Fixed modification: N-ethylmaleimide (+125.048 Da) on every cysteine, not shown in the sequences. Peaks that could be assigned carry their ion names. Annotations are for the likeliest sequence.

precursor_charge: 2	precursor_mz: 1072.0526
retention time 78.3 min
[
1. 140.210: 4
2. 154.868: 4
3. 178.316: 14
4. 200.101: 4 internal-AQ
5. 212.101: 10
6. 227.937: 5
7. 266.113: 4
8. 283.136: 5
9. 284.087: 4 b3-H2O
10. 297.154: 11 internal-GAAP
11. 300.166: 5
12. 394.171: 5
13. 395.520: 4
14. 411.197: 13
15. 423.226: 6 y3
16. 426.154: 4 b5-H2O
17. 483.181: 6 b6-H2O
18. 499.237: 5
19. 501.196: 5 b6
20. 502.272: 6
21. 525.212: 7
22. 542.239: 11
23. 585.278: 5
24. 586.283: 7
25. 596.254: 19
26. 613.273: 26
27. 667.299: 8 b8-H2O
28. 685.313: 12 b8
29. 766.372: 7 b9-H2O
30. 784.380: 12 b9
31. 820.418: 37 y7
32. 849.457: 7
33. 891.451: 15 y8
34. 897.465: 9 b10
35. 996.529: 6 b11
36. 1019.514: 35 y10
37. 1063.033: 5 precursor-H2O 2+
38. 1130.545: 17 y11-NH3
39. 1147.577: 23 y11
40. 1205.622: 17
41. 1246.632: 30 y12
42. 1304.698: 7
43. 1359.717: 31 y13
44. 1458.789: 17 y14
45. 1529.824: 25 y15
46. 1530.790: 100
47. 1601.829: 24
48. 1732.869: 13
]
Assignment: EGDAAGIAVLVQGAAPTAQFEK
Estimated confidence: good
Calculated monoisotopic mass: 2142.0957 Da
Mass error: -2.4 ppm
Cleavages seen: 10 of 21
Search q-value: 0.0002
Protein: BY PROTMAP: gi|472585646|gb|EMS23197.1| tRNA-splicing endonuclease [Rhodosporidium toruloides NP11] gi|647400666|emb|CDR46333.1| RHTO0S12e03224g1_1 [Rhodosporidium toruloides] (FGENESH: predicted gene_14.131, A0A0K3CQG7)
Protein positions: 644-665
Order taken from the database: E1-G6, G13-A14, P16-Q19, F20-K22
Probably co-isolated: NPAQMAPEVGAEVSLFGGNVR/2 at m/z 1072.03, with b2 = 212.101; b4 = 411.197; y5 = 502.272; b5 = 542.239; b6 = 613.273; y8 = 849.457; y12 = 1205.622; y13 = 1304.698; y15 = 1530.790; y16 = 1601.829; y17 = 1732.869

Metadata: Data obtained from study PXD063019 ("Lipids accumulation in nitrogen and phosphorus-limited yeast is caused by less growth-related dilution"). The study covers Yarrowia lipolytica and Rhodotorula toruloides. Sample details: strain: IFO0880; material: cells; method: label-free data-dependent acquisition, Orbitrap Fusion Lumos. The proteins underwent trypsin digestion. Method used for fragmentation: HCD.